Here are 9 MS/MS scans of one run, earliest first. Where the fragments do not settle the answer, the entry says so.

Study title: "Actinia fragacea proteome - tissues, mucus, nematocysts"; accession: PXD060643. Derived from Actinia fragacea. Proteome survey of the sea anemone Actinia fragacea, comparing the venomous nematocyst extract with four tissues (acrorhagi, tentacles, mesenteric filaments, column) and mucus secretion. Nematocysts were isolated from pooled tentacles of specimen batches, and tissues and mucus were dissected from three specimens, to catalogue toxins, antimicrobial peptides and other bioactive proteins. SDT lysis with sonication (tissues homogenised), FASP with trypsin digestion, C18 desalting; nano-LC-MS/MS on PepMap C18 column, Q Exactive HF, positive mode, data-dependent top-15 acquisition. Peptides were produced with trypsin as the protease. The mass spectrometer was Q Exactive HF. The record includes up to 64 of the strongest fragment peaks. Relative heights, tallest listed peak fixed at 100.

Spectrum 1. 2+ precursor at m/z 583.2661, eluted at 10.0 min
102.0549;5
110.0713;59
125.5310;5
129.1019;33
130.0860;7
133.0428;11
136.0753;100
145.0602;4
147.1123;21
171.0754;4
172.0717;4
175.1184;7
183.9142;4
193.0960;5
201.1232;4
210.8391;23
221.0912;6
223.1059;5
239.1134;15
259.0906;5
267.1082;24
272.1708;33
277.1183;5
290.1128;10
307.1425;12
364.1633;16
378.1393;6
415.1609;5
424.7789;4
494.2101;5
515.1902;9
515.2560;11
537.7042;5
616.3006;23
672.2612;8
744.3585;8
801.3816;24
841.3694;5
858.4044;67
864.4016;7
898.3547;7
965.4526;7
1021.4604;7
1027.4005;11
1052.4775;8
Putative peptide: GSYGGQSNE[+14.0157]PR
ID confidence: medium, 65%
Fragment ions: 175.1184 y1 +R, 272.1708 y2 +P, 616.3006 y5 +SNE[+14.0157], 744.3585 y6 +Q, 801.3816 y7 +G, 858.4044 y8 +G, 1021.4604 y9 +Y, 145.0602 b2 +GS, 841.3694 y8-17, 290.1128 b3-18, 193.0960 int. YG-28, 221.0912 int. YG, 136.0753 imm(Y)

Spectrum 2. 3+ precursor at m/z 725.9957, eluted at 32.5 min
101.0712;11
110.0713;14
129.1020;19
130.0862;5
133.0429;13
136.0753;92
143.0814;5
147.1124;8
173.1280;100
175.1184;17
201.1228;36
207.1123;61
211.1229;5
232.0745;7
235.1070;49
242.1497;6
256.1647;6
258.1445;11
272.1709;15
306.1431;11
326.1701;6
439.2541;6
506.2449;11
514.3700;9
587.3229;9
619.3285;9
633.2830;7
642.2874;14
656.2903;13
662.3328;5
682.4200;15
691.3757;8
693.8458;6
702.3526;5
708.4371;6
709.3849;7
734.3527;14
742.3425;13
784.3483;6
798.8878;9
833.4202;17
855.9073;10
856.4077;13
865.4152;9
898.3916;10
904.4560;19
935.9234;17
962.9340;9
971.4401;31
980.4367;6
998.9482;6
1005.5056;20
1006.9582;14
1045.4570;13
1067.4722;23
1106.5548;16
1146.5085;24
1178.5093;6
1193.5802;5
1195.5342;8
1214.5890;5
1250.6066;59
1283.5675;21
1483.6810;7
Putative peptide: YAAC[+71.0371]NVSIHTFNQSC[+57.0215]HPR
ID confidence: medium, 70%
Fragment ions: 175.1184 y1 +R, 272.1709 y2 +P, 656.2903 y5 +SC[+57.0215]H, 784.3483 y6 +Q, 898.3916 y7 +N, 1045.4570 y8 +F, 1146.5085 y9 +T, 1283.5675 y10 +H, 642.2874 y10^2, 1483.6810 y12 +SI, 742.3425 y12^2, 935.9234 y15^2 +C[+71.0371]NV, 971.4401 y16^2 +A, 1006.9582 y17^2 +A, 235.1070 b2 +YA, 306.1431 b3 +A, 633.2830 y10-18^2, 962.9340 y16-17^2, 207.1123 a2, 143.0814 int. AA, 173.1280 int. SI-28, 201.1228 int. SI, 101.0712 imm(Q), 110.0713 imm(H), 133.0429 imm(C(cam)), 136.0753 imm(Y)

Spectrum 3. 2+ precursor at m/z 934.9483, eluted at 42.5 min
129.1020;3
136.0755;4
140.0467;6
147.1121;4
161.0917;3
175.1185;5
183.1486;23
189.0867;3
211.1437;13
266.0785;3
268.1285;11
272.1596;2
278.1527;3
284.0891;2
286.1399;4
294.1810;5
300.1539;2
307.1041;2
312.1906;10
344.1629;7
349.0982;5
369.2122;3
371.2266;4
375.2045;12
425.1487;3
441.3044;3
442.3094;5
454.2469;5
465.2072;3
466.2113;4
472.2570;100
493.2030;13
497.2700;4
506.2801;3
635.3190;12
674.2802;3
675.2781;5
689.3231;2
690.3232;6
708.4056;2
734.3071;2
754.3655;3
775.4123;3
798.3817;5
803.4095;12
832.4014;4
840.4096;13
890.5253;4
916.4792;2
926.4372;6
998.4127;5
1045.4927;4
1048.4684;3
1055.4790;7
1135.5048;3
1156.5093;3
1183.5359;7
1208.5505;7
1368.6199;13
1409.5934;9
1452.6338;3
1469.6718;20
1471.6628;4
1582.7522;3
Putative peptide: TSPITGQQEQYYPPMK as its M+1 isotope
ID confidence: high, 99%
Molecular formula: C83H126N20O27S
Fragment ions: 147.1121 y1 +K, 278.1527 y2 +M, 375.2045 y3 +P, 472.2570 y4 +P, 635.3190 y5 +Y, 798.3817 y6 +Y, 926.4372 y7 +Q, 1055.4790 y8 +E, 1183.5359 y9 +Q, 1368.6199 y11 +GQ, 1469.6718 y12 +T, 1582.7522 y13 +I, 840.4096 y14^2 +P, 189.0867 b2 +TS, 286.1399 b3 +P, 129.1020 y1-18, 454.2469 y4-18, 1452.6338 y12-17, 268.1285 b3-18, 161.0917 a2, 183.1486 int. PI-28, 211.1437 int. PI, 272.1596 int. ITG, 294.1810 int. PIT-18, 312.1906 int. PIT, 369.2122 int. PITG, 497.2700 int. PITGQ, 136.0755 imm(Y)

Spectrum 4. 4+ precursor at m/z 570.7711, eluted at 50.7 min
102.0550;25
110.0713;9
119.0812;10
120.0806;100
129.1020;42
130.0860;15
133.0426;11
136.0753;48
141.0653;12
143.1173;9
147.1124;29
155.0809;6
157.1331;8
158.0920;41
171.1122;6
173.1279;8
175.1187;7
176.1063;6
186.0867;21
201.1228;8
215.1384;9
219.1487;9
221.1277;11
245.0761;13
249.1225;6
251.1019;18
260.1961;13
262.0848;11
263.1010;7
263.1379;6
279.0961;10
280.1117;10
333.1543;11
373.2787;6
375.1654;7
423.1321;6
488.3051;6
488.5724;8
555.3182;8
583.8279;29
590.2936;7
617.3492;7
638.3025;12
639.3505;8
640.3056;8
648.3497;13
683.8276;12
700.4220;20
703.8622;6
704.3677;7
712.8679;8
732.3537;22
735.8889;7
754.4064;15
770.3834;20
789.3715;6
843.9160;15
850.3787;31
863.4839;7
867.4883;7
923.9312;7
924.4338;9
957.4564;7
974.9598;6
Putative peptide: unassigned

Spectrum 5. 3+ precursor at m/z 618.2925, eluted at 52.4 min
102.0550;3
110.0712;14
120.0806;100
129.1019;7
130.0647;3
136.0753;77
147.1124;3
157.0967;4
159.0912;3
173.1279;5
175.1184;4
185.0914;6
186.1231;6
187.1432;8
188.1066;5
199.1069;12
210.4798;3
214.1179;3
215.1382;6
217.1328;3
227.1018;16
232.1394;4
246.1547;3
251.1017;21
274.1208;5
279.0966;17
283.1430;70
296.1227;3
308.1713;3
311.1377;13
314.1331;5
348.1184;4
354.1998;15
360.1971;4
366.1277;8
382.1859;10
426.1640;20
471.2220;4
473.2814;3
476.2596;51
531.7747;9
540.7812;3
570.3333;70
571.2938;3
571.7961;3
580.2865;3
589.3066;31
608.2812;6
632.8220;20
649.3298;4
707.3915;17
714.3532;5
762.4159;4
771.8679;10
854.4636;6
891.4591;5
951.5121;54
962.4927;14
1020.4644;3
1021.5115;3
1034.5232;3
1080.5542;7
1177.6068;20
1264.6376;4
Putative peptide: FYDYSPEPFHPLQGR
ID confidence: high, 99%
Molecular formula: C88H117N21O24
Precursor mass error: -1.3 ppm
Fragment ions: 175.1184 y1 +R, 232.1394 y2 +G, 360.1971 y3 +Q, 473.2814 y4 +L, 570.3333 y5 +P, 707.3915 y6 +H, 354.1998 y6^2, 854.4636 y7 +F, 951.5121 y8 +P, 476.2596 y8^2, 1080.5542 y9 +E, 540.7812 y9^2, 1177.6068 y10 +P, 589.3066 y10^2, 1264.6376 y11 +S, 632.8220 y11^2, 714.3532 y12^2 +Y, 771.8679 y13^2 +D, 311.1377 b2 +FY, 426.1640 b3 +D, 531.7747 y9-18^2, 283.1430 a2, 157.0967 int. SP-28, 185.0914 int. SP, 199.1069 int. PE-28, 227.1018 int. PE, 251.1017 int. YS, 279.0966 int. YD, 296.1227 int. SPE-18, 314.1331 int. SPE, 348.1184 int. DYS-18, 366.1277 int. DYS, 382.1859 int. PFH, 471.2220 int. PEPF, 608.2812 int. PEPFH, 102.0550 imm(E), 110.0712 imm(H), 120.0806 imm(F), 136.0753 imm(Y)

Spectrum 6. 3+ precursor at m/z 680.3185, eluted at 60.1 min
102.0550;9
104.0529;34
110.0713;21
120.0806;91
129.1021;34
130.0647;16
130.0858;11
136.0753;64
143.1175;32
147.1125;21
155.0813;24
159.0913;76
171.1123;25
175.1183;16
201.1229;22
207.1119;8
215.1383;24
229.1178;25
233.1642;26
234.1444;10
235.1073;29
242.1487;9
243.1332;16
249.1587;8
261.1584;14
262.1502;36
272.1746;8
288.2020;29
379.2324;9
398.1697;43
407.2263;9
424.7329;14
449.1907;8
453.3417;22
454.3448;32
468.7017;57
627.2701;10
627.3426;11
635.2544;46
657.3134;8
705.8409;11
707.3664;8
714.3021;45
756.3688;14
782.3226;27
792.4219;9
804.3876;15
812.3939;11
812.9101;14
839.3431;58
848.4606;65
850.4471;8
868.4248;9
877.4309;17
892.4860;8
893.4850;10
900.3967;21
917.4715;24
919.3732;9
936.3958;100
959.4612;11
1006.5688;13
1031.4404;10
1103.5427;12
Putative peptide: not identified

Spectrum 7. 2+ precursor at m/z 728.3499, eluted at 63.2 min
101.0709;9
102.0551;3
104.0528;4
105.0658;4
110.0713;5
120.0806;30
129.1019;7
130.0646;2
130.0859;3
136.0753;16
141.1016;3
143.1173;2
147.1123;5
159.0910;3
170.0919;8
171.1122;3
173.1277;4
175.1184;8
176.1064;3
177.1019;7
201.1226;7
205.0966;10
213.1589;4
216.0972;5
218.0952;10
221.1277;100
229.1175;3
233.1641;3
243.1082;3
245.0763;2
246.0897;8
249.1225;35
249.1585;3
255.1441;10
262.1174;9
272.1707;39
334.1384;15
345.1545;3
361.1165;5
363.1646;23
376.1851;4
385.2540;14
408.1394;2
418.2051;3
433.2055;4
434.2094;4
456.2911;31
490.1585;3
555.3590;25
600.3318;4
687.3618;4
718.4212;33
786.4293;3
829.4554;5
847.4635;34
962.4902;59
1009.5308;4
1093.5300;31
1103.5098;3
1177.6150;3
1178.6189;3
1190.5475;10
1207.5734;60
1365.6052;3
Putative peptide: none found

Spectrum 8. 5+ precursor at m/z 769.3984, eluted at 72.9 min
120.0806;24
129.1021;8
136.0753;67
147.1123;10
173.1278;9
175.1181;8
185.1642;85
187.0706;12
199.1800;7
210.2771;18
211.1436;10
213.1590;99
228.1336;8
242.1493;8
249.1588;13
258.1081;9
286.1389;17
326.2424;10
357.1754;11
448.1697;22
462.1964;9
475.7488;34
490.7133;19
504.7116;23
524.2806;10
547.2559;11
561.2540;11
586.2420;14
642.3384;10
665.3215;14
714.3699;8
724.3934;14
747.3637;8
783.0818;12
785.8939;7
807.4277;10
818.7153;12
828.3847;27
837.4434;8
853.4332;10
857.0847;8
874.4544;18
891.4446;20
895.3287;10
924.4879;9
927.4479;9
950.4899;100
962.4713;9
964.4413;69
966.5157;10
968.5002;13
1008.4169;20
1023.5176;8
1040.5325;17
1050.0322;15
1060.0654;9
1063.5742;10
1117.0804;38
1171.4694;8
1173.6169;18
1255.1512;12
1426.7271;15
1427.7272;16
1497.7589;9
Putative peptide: LVLPEDHAANC[+57.0215]LYLN[+0.9840]GTLVHLAPHEIPESISVYR as its M+1 isotope
ID confidence: fairly high, 90%
Molecular formula: C173H269N45O52S
Fragment ions: 175.1181 y1 +R, 524.2806 y4 +SVY, 724.3934 y6 +SI, 853.4332 y7 +E, 950.4899 y8 +P, 475.7488 y8^2, 1063.5742 y9 +I, 1426.7271 y12 +PHE, 1497.7589 y13 +A, 874.4544 y15^2 +HL, 1117.0804 y20^2, 1173.6169 y21^2 +L, 1255.1512 y22^2 +Y, 213.1590 b2 +LV, 326.2424 b3 +L, 185.1642 a2, 211.1436 int. LP, 286.1389 int. LN[+0.9840]G, 136.0753 imm(Y), 1427.7272 y12 M+1

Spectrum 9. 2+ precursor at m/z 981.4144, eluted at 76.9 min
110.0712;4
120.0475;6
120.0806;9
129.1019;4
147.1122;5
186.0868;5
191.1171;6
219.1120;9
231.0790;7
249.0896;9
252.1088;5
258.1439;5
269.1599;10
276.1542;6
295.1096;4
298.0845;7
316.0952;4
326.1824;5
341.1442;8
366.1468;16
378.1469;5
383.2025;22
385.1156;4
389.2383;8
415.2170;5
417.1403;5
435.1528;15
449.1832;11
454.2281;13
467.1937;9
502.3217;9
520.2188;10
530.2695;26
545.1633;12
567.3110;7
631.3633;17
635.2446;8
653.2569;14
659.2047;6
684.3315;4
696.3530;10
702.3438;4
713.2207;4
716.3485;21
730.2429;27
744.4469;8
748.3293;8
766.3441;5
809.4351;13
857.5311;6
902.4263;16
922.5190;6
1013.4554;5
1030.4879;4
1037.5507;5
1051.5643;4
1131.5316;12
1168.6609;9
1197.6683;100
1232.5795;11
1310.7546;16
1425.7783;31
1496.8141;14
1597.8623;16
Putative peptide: C[+39.9949]TANDNATTQWWFGGHL
ID confidence: medium, 70%
Fragment ions: 269.1599 y2 +HL, 326.1824 y3 +G, 383.2025 y4 +G, 530.2695 y5 +F, 716.3485 y6 +W, 902.4263 y7 +W, 1030.4879 y8 +Q, 1131.5316 y9 +T, 1232.5795 y10 +T, 316.0952 b3 +C[+39.9949]TA, 545.1633 b5 +ND, 659.2047 b6 +N, 730.2429 b7 +A, 1013.4554 y8-17, 298.0845 b3-18, 713.2207 b7-17, 252.1088 int. GGH, 110.0712 imm(H), 120.0806 imm(F)